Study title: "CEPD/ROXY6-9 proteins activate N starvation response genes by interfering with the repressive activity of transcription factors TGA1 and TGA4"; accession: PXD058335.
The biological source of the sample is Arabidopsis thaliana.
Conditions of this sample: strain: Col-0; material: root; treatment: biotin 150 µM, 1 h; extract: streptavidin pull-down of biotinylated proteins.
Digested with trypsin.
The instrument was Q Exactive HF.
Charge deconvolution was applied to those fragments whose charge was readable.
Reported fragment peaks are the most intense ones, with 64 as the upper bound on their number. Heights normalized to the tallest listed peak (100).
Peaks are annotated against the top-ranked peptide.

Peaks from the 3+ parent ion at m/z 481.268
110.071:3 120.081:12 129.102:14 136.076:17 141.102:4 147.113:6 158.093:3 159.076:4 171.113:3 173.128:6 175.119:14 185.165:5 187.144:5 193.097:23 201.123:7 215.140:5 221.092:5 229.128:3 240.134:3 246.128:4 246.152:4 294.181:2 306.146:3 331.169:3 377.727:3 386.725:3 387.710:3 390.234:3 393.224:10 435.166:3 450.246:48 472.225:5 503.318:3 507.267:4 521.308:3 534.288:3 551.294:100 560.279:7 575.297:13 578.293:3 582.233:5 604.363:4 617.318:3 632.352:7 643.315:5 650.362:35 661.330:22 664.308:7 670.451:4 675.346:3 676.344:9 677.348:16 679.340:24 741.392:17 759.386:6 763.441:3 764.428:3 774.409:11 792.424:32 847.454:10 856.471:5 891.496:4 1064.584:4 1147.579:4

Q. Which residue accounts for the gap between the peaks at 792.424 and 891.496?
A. Spacing 99.072 -> valine (V), residue mass 99.068.

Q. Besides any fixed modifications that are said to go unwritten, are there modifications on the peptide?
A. No, none.

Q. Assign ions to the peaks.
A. 175.119 = y1 | 246.152 = y2 | 393.224 = y3 | 450.246 = y4 | 551.294 = y5 | 650.362 = y6 | 763.441 = y7 | 578.293 = b5 | 679.340 = b6 | 792.424 = b7 | 891.496 = b8 | 158.093 = y1-NH3 | 229.128 = y2-NH3 | 632.352 = y6-H2O | 240.134 = b2-NH3 | 560.279 = b5-H2O | 661.330 = b6-H2O | 331.169 = b6-H2O^2+ | 774.409 = b7-H2O | 387.710 = b7-H2O^2+ | 764.428 = a7 | 159.076 = int GT | 173.128 = int VT-CO | 187.144 = int TL-CO | 193.097 = int YG-CO | 201.123 = int VT | 215.140 = int TL | 221.092 = int YG | 306.146 = int TGF | 120.081 = F immonium | 136.076 = Y immonium

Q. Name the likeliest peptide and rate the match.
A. KQYGTTLVTGFAR [90%]

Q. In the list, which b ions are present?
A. b5, b6, b7 and b8.